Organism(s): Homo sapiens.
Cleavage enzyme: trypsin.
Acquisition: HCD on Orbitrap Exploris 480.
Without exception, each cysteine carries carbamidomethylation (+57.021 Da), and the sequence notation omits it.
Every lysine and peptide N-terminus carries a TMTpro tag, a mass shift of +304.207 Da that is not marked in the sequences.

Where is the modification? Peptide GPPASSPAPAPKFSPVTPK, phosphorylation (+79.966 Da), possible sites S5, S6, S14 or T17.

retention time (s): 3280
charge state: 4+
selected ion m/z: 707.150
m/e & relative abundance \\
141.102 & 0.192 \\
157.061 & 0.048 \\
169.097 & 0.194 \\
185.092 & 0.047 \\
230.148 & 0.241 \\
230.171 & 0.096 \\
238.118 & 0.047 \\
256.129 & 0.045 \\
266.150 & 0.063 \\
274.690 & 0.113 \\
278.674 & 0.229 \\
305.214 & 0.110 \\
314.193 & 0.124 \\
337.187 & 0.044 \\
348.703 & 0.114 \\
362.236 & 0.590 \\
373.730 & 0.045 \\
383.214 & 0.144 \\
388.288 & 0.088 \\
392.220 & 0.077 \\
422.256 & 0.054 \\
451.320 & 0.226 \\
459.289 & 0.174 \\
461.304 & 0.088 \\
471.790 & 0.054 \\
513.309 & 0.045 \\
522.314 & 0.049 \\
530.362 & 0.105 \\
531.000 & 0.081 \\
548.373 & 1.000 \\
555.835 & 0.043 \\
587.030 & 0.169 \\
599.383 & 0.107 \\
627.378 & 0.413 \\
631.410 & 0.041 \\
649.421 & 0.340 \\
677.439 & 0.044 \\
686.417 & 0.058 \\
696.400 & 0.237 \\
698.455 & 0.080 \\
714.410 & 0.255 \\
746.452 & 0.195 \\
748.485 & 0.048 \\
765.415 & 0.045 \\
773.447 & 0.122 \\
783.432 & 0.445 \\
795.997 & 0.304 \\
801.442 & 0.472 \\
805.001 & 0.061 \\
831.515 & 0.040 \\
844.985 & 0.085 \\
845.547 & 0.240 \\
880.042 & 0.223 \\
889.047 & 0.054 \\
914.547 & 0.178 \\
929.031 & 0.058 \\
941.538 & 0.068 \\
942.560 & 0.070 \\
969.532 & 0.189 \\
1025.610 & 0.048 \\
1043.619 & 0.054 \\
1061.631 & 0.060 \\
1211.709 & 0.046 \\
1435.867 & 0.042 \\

The modified residue is S14: GPPASSPAPAPKFS[Phospho]PVTPK. The modification must be on S14, not on T17, to fit y3 at 649.421, y4 at 748.485 and y5 at 845.547. S14 fits b6 at 801.442, y9 2+ at 844.985 and b8 at 969.532; the alternative, S6, fails to. The signal assigned to b5 at 714.410, b6 at 801.442 and b8 at 969.532 is compatible with S14 and not with S5.

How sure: 99%
Annotated peaks: 451.320 = y1, 548.373 = y2, 274.690 = y2 2+, 649.421 = y3, 748.485 = y4, 845.547 = y5, 844.985 = y9 2+, 929.031 = y11 2+, 362.236 = b1, 459.289 = b2, 627.378 = b4, 714.410 = b5, 801.442 = b6, 969.532 = b8, 530.362 = y2-H2O, 631.410 = y3-H2O, 1061.631 = y7-H3PO4, 795.997 = y9-H3PO4 2+, 831.515 = y10-H3PO4 2+, 880.042 = y11-H3PO4 2+, 696.400 = b5-H2O, 783.432 = b6-H2O, 599.383 = a4, 686.417 = a5, 773.447 = a6, 941.538 = a8, 141.102 = PA-CO internal, 169.097 = PA internal, 185.092 = SP internal, 238.118 = PAS-H2O internal, 256.129 = PAS internal, 266.150 = PPA internal, 337.187 = PAPA internal, 698.455 = PAPK internal, 305.214 = cleaved tag